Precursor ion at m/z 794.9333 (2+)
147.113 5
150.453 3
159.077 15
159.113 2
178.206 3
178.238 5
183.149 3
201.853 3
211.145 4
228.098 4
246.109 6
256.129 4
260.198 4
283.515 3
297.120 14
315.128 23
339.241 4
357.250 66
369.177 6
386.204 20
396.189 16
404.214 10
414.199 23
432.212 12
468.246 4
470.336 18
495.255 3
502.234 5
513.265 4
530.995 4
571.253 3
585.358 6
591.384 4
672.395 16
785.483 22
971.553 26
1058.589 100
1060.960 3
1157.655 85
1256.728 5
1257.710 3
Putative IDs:
1. TGSSVVSWLSDIPLK, probability 50%
2. TGSSVVSWLSDLPLK, probability 50%
The sequence fits with Ile and with Leu.
Precursor neutral mass: 1587.852 Da
Fragment ions, taking the likeliest candidate: y9 at 1058.589 | y10 at 1157.655 | y3 at 357.250 | y8 at 971.553 | b5-H2O at 414.199 | b4-H2O at 315.128 | y7 at 785.483 | y4 at 470.336 | y6 at 672.395 | b2 at 159.077 | b5 at 432.212 | a5 at 404.214 | y5 at 585.358 | b3 at 246.109 | y1 at 147.113 | int. WLSD at 502.234 | y11 at 1256.728 | int. IP at 211.145 | b3-H2O at 228.098 | b6-H2O at 513.265 | y3-H2O at 339.241 | y2 at 260.198 | int. IP-CO at 183.149

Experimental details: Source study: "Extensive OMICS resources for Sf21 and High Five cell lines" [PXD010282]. Species listed for the study: Spodoptera frugiperda and Trichoplusia ni. Sample details: strain: High Five; material: cells; extract: tryptic peptides, high pH reversed-phase prefractionated; method: MaxQuant Andromeda peak list, HCD FTMS. enzyme=trypsin. The software merged each recognised isotope cluster into one peak at charge 1.